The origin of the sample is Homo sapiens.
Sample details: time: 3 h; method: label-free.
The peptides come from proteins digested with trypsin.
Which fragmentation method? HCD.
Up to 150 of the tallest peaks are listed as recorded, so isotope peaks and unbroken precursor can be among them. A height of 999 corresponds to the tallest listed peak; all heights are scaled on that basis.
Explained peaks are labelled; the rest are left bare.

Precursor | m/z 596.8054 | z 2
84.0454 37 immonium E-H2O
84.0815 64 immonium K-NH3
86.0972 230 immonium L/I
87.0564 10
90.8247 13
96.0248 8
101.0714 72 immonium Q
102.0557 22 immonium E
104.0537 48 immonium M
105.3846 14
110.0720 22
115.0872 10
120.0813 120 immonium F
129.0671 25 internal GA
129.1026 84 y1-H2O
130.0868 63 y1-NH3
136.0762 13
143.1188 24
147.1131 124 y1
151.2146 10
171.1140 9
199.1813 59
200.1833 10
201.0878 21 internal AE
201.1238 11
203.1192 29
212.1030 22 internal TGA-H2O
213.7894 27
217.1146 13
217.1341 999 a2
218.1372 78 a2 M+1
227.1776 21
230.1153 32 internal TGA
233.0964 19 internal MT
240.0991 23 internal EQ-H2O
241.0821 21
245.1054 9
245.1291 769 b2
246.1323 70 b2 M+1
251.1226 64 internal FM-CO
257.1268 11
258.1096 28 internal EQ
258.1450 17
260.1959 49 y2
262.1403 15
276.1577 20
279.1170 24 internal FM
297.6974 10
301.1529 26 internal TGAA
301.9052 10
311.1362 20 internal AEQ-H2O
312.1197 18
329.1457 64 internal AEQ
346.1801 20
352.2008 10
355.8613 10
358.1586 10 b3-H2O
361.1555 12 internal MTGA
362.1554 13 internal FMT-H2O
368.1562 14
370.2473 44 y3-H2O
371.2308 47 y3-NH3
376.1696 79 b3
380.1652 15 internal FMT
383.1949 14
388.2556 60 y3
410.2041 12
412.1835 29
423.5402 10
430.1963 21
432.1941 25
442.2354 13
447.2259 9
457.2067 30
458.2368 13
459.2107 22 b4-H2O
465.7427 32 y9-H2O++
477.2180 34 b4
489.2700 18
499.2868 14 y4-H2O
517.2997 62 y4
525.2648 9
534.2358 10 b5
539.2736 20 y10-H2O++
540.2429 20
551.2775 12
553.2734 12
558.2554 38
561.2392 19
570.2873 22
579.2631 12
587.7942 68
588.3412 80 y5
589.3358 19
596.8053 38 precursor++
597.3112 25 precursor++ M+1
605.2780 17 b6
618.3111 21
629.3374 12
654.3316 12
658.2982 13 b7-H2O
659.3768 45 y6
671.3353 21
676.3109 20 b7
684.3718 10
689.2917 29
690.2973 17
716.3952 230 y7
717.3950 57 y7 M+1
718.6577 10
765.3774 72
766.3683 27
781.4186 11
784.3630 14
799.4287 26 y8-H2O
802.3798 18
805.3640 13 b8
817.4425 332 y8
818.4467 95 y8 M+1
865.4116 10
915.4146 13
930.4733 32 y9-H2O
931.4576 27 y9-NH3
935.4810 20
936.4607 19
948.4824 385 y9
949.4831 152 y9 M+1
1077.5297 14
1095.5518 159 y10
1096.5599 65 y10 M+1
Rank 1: PFMTGAAEQIK
Match confidence: confident
Also possible: none found
Mods: none | Chemical formula: C53H85N13O16S | Calculated monoisotopic mass: 1191.5958 Da | Mass error: +0.4 ppm | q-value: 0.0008 | Neutral mass: 1191.596 Da | Residues the ladder does not order: none